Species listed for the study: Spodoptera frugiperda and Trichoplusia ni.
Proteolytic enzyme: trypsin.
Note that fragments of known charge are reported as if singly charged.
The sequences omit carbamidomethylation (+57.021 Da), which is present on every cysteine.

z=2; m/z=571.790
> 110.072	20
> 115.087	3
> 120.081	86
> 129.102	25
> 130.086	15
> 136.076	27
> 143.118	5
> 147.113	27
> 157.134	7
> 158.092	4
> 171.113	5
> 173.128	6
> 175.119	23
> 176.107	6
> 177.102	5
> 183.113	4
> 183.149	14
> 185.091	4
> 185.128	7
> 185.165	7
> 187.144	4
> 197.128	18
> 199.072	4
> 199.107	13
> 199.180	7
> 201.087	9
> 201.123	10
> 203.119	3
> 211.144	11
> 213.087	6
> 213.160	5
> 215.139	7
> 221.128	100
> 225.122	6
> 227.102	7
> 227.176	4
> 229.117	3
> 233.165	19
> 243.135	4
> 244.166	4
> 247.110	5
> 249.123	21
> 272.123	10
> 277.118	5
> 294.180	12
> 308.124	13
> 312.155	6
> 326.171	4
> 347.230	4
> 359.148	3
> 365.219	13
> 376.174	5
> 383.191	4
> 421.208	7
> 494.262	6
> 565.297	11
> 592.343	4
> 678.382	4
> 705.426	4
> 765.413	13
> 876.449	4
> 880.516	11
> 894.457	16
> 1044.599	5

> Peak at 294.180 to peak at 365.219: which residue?
The spacing comes out at 71.039. That corresponds to alanine (A), residue mass 71.037.

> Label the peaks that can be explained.
| m/z | ion |
|---|---|
| 221.128 | a2 |
| 120.081 | imm F |
| 147.113 | y1 |
| 129.102 | y1-H2O |
| 249.123 | b2 |
| 894.457 | y8 |
| 130.086 | y1-NH3 |
| 365.219 | y3 |
| 765.413 | y7 |
| 294.180 | y2 |
| 565.297 | y5 |
| 201.123 | int(SI) |
| 272.123 | int(AEA) |
| 201.087 | int(AE) |
| 185.128 | int(IA) |
| 157.134 | int(IA-CO) |
| 494.262 | y4 |
| 173.128 | int(SI-CO) |
| 277.118 | int(FE) |
| 678.382 | y6 |
| 876.449 | y8-H2O |
| 183.113 | int(SI-H2O) |

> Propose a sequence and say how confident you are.
TFESIAEAFK - confident

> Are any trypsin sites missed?
No, none.

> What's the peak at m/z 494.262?
The peak at m/z 494.262 comes from y4, that is, the last 4 residues (EAFK), charge 1+.

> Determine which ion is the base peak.
At m/z 221.128 the ion is a2, which denotes the first 2 residues (TF), charge 1+, minus CO.